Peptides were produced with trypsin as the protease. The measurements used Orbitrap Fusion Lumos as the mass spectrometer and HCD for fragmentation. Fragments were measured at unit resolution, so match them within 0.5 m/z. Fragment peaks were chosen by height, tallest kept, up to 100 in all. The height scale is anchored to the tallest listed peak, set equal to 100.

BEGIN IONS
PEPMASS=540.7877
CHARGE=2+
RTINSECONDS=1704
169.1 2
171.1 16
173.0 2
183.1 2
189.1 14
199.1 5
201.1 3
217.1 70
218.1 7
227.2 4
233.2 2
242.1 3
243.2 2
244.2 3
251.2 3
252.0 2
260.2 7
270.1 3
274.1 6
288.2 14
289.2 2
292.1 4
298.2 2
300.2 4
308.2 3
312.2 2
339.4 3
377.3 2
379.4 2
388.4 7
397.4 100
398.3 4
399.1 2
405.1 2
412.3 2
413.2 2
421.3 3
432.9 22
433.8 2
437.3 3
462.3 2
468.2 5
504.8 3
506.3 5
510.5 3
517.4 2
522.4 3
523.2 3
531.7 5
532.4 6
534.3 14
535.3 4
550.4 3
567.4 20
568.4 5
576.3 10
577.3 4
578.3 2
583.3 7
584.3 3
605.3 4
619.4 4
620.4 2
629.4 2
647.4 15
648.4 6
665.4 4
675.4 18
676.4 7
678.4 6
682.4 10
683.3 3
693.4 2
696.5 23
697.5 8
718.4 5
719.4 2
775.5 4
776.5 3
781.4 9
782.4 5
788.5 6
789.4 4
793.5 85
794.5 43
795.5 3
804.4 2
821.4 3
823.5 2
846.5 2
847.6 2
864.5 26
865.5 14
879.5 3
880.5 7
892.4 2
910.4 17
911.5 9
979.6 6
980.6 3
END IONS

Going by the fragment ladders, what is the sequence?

Given a precursor m/z of 540.7877 and a charge of 2+, the neutral mass equals 1079.561 Da.

y series, reading in from the C-terminus, initial value water plus a proton (19.018):
y 510.5: +491.5 = an unassigned stretch
y 567.4: +56.9 = G
y 696.5: +129.1 = E
y 793.5: +97.0 = P
y 864.5: +71.0 = A
y 979.6: +115.1 = D
Interval from the last y ion to the full peptide (MH+): 101.0 = T

b ladder, starting at 1.007 for a proton, read from the N-terminus:
b2 217.1: +216.1 = a gap (could be C + L/I, or D + T, or E + S, in either order)
b3 288.2: +71.1 = A
b 821.4: +533.2 = an unassigned stretch
The gap from the last b ion to the whole peptide (MH+, less water) is 241.2, which corresponds to a gap (could be K/Q + L/I, in either order)

b 821.4 plus y 510.5 differs from the neutral mass plus two protons by 250.3 = a gap (could be C + F, or C + M(+15.99), or H + L/I, or S + Y, in either order)

What the steps support is TDAPEG<250.3><241.2>; they leave the rest open.

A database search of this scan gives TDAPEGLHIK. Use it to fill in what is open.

LH accounts for the 250.3 gap (calc. 250.143).
IK accounts for the 241.2 gap (calc. 241.179).
Total: 1079.561 Da calculated, 1079.561 Da from the precursor.

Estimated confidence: 0.99
Assignments:
a2	189.1
b2-H2O	199.1
b2	217.1
b3-H2O	270.1
b3	288.2
y3 or y7(2+)	397.4
y8(2+)	432.9
y4	510.5
y5-NH3	550.4
y5	567.4
y5 13C	568.4
y6-H2O	678.4
y6	696.5
y6 13C	697.5
y7-H2O	775.5
y7	793.5
y7 13C	794.5
b8	821.4
y8-H2O	846.5
y8	864.5
y8 13C	865.5
y9	979.6
y9 13C	980.6